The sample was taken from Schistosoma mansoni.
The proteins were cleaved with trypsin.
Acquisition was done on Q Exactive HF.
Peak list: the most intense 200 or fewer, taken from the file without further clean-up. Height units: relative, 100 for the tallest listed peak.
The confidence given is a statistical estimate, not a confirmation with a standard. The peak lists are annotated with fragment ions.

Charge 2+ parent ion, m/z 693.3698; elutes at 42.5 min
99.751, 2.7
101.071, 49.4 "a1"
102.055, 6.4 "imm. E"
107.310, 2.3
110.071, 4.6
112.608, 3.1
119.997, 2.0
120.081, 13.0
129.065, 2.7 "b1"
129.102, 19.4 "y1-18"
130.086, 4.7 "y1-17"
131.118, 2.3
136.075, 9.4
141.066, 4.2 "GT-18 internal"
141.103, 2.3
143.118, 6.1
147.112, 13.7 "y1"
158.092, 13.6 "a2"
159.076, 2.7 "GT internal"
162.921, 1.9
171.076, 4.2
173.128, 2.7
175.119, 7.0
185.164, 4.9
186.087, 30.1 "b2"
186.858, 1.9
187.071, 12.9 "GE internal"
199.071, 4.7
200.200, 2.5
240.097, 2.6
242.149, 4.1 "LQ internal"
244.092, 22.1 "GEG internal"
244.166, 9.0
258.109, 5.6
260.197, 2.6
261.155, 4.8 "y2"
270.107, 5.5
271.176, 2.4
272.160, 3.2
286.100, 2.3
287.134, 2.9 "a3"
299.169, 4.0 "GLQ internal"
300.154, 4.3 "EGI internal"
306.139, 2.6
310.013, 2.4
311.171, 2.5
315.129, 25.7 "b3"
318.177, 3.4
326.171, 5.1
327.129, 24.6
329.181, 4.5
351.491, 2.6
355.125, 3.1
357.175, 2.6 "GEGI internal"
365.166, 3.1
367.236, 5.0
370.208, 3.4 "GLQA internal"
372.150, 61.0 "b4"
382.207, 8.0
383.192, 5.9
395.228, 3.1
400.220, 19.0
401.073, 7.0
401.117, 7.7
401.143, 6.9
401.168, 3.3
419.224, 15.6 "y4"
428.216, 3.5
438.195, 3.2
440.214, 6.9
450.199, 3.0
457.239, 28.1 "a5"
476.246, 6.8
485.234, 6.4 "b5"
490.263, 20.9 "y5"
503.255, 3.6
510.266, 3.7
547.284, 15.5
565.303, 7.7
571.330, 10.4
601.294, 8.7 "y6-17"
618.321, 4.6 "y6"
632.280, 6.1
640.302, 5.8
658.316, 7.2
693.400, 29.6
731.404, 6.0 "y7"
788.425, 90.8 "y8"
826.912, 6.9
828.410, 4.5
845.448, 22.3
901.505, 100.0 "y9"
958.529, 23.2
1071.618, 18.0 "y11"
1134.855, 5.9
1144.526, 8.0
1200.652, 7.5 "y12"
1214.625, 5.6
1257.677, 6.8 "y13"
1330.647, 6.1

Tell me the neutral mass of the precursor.
In daltons, 1384.725, from (m/z − 1.00728) × 2.

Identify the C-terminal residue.
That is lysine (K).

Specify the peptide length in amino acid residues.
Residues: 14.

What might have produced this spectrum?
{"[Carbamidomethyl]-AGEGIIGLQAGTNK": "90%"}

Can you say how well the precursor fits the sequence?
theoretical_mz=693.3728; error=-4.3 ppm.

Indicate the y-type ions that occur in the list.
y1, y2, y4, y5, y6, y7, y8, y9, y11, y12 and y13.

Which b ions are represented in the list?
b1, b2, b3, b4 and b5.

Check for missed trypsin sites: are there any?
No missed cleavages.